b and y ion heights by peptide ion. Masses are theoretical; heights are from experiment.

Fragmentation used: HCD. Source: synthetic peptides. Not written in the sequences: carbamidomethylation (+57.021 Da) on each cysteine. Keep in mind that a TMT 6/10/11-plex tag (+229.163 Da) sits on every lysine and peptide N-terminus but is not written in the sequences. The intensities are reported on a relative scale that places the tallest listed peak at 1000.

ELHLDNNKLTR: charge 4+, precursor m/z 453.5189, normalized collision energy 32
175.119, 120 y1
276.167, 20 y2
305.182, 460 b3 2+
359.213, 280 b1
361.724, 40 b4 2+
373.758, 30 y4 2+
389.251, 30 y3
401.573, 10 y8 3+
419.237, 180 b5 2+
430.779, 70 y5 2+
447.260, 130 y9 3+
472.297, 670 b2
474.942, 120 b8 3+
476.258, 50 b6 2+
484.954, 70 y10 3+
487.801, 520 y6 2+
512.636, 40 b9 3+
533.280, 30 b7 2+
545.314, 1000 y7 2+
546.319, 110 b10 3+
601.856, 950 y8 2+
609.356, 310 b3
670.386, 50 y9 2+

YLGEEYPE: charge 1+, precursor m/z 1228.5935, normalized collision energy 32
245.113, 70 y2
393.234, 290 b1
408.177, 20 y3
506.318, 200 b2
563.339, 130 b3
692.382, 380 b4
821.424, 1000 b5
984.488, 560 b6
1081.540, 30 b7

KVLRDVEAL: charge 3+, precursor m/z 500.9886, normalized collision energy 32
132.102, 548 y1
203.139, 371 y2
294.218, 194 b1 2+
343.752, 97 b2 2+
400.294, 97 b3 2+
478.344, 32 b4 2+
535.858, 194 b5 2+
585.392, 97 b6 2+
649.913, 1000 b7 2+
685.432, 484 b8 2+
815.462, 65 y7
914.531, 81 y8

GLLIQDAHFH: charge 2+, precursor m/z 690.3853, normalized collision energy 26
156.077, 510 y1
287.192, 10 b1
303.145, 490 y2
400.276, 50 b2
440.204, 110 y3
511.241, 230 y4
513.360, 120 b3
539.316, 1000 b8 2+
612.851, 640 b9 2+
626.268, 20 y5
626.444, 150 b4
754.327, 20 y6
754.502, 70 b5
867.411, 20 y7
869.529, 550 b6
940.567, 580 b7
1077.625, 300 b8
1224.694, 330 b9

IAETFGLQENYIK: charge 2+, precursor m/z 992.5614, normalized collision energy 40
343.254, 940 b1
376.276, 1000 y1
414.291, 590 b2
489.360, 340 y2
543.334, 660 b3
644.382, 430 b4
652.423, 190 y3
766.466, 150 y4
791.450, 220 b5
848.472, 800 b6
895.509, 110 y5
961.556, 210 b7
1023.567, 60 y6
1089.614, 90 b8
1193.673, 60 y8
1218.657, 70 b9
1332.700, 90 b10
1340.741, 40 y9
1495.763, 30 b11

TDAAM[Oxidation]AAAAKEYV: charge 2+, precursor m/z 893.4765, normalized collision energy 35
331.218, 190 b1
446.245, 1000 b2
517.282, 370 b3
588.319, 410 b4
688.884, 110 b10 2+
735.354, 120 b5
753.405, 250 b11 2+
767.450, 230 y4
806.392, 80 b6
834.937, 120 b12 2+
838.487, 290 y5
877.429, 90 b7
909.524, 260 y6
948.466, 70 b8
980.561, 250 y7
1019.503, 50 b9
1051.599, 260 y8
1198.634, 30 y9
1269.671, 20 y10
1340.708, 40 y11

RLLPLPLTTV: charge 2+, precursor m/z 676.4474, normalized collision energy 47
118.086, 154 y1
219.134, 449 y2
386.271, 616 b1
411.792, 833 b5 2+
460.318, 1000 b6 2+
499.355, 308 b2
516.860, 205 b7 2+
530.318, 51 y5
612.439, 590 b3
709.492, 244 b4
822.576, 872 b5
919.629, 51 b6
1032.713, 51 b7

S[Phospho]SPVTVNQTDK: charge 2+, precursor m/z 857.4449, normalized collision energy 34
376.276, 1000 y1
397.169, 290 b1
484.201, 80 b2
491.303, 130 y2
592.350, 200 y3
680.322, 60 b4
720.409, 130 y4
834.452, 350 y5
933.520, 130 y6
1034.568, 210 y7
1230.689, 320 y9
1317.721, 100 y10
1338.614, 60 b10

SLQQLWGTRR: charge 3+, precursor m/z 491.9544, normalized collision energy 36
166.114, 30 y2 2+
175.119, 768 y1
245.148, 71 y4 2+
317.202, 172 b1
331.220, 40 y2
338.188, 232 y5 2+
394.730, 71 y6 2+
430.286, 667 b2
432.268, 40 y3
458.759, 51 y7 2+
489.289, 263 y4
522.789, 71 y8 2+
558.345, 1000 b3
579.331, 101 y9 2+
650.372, 242 b9 2+
675.369, 323 y5
686.403, 869 b4
788.453, 61 y6
799.488, 313 b5
916.511, 40 y7
985.567, 30 b6
1143.636, 20 b8

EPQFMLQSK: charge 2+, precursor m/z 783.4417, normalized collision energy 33
359.213, 1000 b1
376.276, 270 y1
456.266, 40 b2
463.308, 290 y2
584.324, 110 b3
591.366, 240 y3
604.339, 130 y8 2+
704.450, 200 y4
731.393, 120 b4
835.491, 170 y5
862.433, 130 b5
975.517, 80 b6
982.559, 120 y6
1103.576, 60 b7
1110.618, 30 y7
1190.608, 40 b8
1207.671, 390 y8